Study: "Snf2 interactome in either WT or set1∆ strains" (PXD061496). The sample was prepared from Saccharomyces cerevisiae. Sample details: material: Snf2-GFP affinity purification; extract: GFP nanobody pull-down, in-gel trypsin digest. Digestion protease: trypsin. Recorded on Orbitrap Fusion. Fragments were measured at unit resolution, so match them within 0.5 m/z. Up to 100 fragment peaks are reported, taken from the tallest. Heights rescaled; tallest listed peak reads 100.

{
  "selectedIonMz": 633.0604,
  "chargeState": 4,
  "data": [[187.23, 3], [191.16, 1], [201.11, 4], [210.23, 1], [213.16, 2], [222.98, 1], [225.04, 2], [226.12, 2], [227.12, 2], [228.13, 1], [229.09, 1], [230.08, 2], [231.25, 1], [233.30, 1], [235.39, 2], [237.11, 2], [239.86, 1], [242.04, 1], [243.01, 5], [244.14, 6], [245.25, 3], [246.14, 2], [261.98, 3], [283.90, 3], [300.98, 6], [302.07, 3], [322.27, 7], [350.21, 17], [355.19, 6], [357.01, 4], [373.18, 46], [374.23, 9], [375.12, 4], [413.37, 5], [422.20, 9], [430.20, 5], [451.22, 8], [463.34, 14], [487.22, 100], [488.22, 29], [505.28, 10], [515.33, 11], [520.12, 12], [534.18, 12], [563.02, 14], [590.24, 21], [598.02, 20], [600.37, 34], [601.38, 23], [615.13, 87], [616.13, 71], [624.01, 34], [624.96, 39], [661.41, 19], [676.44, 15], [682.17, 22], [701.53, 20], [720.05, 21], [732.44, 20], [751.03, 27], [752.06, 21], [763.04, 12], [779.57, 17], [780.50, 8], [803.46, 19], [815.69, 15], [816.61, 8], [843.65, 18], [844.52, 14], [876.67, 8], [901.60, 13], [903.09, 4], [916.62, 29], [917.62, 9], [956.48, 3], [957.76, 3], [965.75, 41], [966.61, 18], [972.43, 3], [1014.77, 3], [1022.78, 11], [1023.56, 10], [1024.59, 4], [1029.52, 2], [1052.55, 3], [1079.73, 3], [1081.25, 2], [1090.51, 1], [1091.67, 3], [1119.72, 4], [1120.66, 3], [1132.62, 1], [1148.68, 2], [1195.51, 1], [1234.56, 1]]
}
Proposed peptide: KIC(cam)NHPFVFEEVE(cam)DQINPTR
Est. probability: 55%
Other possibilities: KIC(cam)NHPFVFEEVED(cam)QINPTR (10%)
The fragments leave the site open.
Peak identities for the leading candidate: y4 = 487.22, y3 = 373.18, b15++ = 965.75, y5 = 600.37, y4 isotope = 488.22, b12++ = 751.03, b17+++ = 720.05, b6-H2O = 732.44, b11++ = 701.53, y7 or b13++ = 843.65, b14++ = 901.60, y8++ = 515.33, y7++ = 422.20, y4++ = 244.14, y3-H2O = 355.19, b15-H2O++ = 956.48, y3++ = 187.23, y8 = 1029.52